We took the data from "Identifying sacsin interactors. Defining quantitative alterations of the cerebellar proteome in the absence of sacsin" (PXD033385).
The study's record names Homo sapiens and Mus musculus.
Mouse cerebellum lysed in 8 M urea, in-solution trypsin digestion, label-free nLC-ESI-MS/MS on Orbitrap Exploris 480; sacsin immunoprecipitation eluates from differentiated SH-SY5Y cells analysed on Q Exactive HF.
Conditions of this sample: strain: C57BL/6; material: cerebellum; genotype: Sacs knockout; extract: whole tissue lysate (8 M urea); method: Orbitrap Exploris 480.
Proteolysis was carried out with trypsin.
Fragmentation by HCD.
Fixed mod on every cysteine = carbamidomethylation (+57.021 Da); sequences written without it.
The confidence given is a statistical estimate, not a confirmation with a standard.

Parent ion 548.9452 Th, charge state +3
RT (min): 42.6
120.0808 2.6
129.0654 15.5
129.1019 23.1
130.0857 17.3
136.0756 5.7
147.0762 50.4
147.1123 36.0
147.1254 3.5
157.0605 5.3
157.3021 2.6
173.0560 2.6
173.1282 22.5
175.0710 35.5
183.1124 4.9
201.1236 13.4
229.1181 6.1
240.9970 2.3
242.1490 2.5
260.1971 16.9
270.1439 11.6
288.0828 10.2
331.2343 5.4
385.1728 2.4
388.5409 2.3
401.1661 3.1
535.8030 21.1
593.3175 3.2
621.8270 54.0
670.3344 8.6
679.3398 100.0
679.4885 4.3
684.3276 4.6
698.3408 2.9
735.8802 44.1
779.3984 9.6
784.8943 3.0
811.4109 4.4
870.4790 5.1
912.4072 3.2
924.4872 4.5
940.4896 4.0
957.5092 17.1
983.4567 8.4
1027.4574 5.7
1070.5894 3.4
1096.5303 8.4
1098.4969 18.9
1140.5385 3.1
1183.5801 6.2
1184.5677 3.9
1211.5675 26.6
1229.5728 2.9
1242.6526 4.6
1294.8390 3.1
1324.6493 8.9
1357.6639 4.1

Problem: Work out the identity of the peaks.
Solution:
147.1123  y1 +K
260.1971  y2 +L
331.2343  y3 +A
870.4790  y7
957.5092  y8 +S
1070.5894  y9 +L
535.8030  y9^2+
593.3175  y10^2+ +D
1242.6526  y11 +G
621.8270  y11^2+
1357.6639  y12 +D
679.3398  y12^2+
735.8802  y13^2+ +L
779.3984  y14^2+ +S
175.0710  b2 +SS
129.1019  y1-18
130.0857  y1-17
940.4896  y8-17
670.3344  y12-18^2+
157.0605  b2-18
270.1439  b3-18
385.1728  b4-18
147.0762  a2
173.0560  DG internal
173.1282  SL-28 internal
183.1124  SL-18 internal
201.1236  SL internal
229.1181  LD internal
288.0828  DGD internal
401.1661  LDGD internal
136.0756  imm Y

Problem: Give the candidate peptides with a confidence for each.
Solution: SSLDGDLSGRYYALK 0.99

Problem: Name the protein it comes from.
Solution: Creatine kinase B-type (Ckb, Q04447, Mus musculus), residues 163 to 177.

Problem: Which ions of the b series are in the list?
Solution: b2.